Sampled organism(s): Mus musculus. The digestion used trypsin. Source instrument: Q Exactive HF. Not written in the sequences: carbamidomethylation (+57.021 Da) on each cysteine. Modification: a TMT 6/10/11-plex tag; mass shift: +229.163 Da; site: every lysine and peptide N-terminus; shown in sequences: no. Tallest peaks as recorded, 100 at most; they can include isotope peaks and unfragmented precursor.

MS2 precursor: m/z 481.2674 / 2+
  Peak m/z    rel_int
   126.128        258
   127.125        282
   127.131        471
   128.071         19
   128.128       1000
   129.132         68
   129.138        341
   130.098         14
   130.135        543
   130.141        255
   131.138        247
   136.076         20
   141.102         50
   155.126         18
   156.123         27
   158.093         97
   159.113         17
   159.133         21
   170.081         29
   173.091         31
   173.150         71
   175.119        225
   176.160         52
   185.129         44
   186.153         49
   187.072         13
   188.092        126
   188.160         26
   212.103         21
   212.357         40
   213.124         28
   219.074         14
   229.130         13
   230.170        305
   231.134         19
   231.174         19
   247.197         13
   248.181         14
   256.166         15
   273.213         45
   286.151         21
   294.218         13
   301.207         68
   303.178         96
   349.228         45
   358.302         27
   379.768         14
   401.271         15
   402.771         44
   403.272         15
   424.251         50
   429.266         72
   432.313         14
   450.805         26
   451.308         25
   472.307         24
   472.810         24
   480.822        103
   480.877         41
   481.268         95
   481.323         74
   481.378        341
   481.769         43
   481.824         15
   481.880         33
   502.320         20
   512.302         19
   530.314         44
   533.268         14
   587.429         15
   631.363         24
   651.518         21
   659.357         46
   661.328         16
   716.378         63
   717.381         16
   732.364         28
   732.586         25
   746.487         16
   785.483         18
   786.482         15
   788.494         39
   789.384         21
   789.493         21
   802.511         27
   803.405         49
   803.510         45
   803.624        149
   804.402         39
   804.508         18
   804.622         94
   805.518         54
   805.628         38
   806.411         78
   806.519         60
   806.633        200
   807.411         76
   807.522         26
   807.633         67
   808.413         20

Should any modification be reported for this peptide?
No reportable modification.

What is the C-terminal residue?
R (arginine).

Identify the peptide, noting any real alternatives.
AQTEGAR
P(correct): 0.99

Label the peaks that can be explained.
{"126.13": "tag reporter", "127.13": "tag reporter", "127.13": "tag reporter", "128.13": "tag reporter", "129.13": "tag reporter", "129.14": "tag reporter", "130.14": "tag reporter", "130.14": "tag reporter", "131.14": "tag reporter", "158.09": "y1-NH3+", "175.12": "y1+", "229.13": "y2-NH3+", "230.17": "tag ion", "231.17": "tag ion isotope", "273.21": "a1+", "286.15": "y3-NH3+", "301.21": "b1+", "303.18": "y3+", "401.27": "a2+", "429.27": "b2+", "481.27": "precursor++", "481.77": "precursor++ isotope", "502.32": "a3+", "512.30": "b3-H2O+", "530.31": "b3+", "533.27": "y5+", "631.36": "a4+", "659.36": "b4+", "661.33": "y6+", "716.38": "b5+", "717.38": "b5+ isotope"}

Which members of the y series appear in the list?
y1, y3, y5 and y6.

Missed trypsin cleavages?
There are none.

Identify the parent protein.
2-aminomuconic semialdehyde dehydrogenase (Aldh8a1, Q8BH00), residues 345 to 351.